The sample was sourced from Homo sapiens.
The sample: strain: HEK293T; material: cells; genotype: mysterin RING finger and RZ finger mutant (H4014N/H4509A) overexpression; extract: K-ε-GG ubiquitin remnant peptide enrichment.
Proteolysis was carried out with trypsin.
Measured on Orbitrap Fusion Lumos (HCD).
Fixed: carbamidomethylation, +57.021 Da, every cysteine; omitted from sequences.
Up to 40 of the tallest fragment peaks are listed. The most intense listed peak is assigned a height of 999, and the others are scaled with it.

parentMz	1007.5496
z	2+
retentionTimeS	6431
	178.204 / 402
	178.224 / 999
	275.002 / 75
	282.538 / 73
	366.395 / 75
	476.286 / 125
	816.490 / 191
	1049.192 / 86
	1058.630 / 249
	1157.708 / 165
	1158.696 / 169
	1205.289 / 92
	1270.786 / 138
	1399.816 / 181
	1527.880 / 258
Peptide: DQSGVQELVK(gg)QVLSTLR
Confidence: 90%
Molecular formula: C85H148N26O30
Monoisotopic mass: 2013.0855 Da
Error: -0.4 ppm
Bond coverage: 7 of 16
Protein: Armadillo repeat-containing protein 6 (ARMC6, Q6NXE6)
Protein's organism: Homo sapiens
Precursor neutral mass: 2013.085 Da
Order not fixed by the main ion series: D1-V5, Q11-L13, S14-R17
Assigned peaks:
476.29 → y4
816.49 → y7
1058.63 → y8
1157.71 → y9
1270.79 → y10
1399.82 → y11
1527.88 → y12